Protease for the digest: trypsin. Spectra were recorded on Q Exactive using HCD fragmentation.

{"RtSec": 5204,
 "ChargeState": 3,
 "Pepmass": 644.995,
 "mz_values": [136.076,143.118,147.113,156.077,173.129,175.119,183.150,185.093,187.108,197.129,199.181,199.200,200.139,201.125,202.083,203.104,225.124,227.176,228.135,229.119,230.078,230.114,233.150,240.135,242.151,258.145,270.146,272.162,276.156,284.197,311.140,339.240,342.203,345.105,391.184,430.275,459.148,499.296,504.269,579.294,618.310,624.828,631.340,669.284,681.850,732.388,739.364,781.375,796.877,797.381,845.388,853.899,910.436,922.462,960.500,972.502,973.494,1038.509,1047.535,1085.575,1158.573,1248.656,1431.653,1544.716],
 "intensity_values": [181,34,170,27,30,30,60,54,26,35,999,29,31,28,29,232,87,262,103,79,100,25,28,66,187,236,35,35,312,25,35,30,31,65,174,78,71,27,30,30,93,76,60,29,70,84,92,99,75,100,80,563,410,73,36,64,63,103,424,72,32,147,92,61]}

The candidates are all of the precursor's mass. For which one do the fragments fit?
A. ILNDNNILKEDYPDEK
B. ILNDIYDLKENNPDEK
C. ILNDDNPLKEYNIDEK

Final answer: C, ILNDDNPLKEYNIDEK.

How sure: 99%
Matched peaks: [(136.076, "immonium Y"), (147.113, "y1"), (199.181, "a2"), (200.139, "int LN-CO"), (201.125, "int ID-CO"), (202.083, "int ND-CO"), (227.176, "b2"), (228.135, "int LN"), (229.119, "int ID"), (230.078, "int ND"), (258.145, "y2-H2O"), (276.156, "y2"), (339.240, "int PLK"), (345.105, "int NDD"), (391.184, "y3"), (459.148, "int NDDN"), (504.269, "y4"), (618.310, "y5"), (624.828, "y10^2"), (681.850, "y11^2"), (739.364, "y12^2"), (781.375, "y6"), (796.877, "y13^2"), (797.381, "y13^2 M+1"), (845.388, "y14-NH3^2"), (853.899, "y14^2"), (910.436, "y15^2"), (1038.509, "y8"), (1248.656, "y10")]